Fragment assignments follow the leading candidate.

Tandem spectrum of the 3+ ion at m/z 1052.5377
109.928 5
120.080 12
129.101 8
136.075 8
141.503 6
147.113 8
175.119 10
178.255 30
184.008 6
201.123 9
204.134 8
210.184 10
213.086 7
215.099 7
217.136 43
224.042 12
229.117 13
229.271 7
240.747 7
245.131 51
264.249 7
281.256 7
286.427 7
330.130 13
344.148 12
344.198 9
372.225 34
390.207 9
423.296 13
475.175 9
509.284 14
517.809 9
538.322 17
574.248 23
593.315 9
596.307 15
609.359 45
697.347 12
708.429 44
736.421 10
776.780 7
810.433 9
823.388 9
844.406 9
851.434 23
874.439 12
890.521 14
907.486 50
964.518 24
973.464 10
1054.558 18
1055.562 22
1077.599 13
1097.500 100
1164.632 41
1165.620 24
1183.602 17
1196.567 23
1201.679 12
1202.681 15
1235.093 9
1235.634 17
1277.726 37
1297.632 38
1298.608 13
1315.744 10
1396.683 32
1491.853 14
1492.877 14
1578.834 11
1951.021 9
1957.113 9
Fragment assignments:
- F immonium, 120.080
- y_1-18, 129.101
- y_1, 147.113
- y_2, 204.134
- a_2, 217.136
- b_2, 245.131
- internal-VDD, 330.130
- b_3, 344.198
- y_4, 372.225
- y_5, 509.284
- b_5, 574.248
- y_7, 736.421
- y_8, 851.434
- y_9, 964.518
- y_10, 1077.599
- y_11, 1164.632
- y_12, 1277.726
- y_14, 1491.853
Likeliest peptide: MLVDDIGDFTVTNDGATILSLLDVQHPAGK (prob. 90%)
Theoretical neutral mass: 3154.5856 Da; Precursor mass error: +1.8 ppm; Share of listed intensity explained: 31%; Observed mass: 3154.591 Da; Order taken from the database: M1-L2, I6-A16, T17-I18, V24-Q25, P27-A28

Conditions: Digestion of the proteins employed trypsin. How were the ions fragmented? By HCD.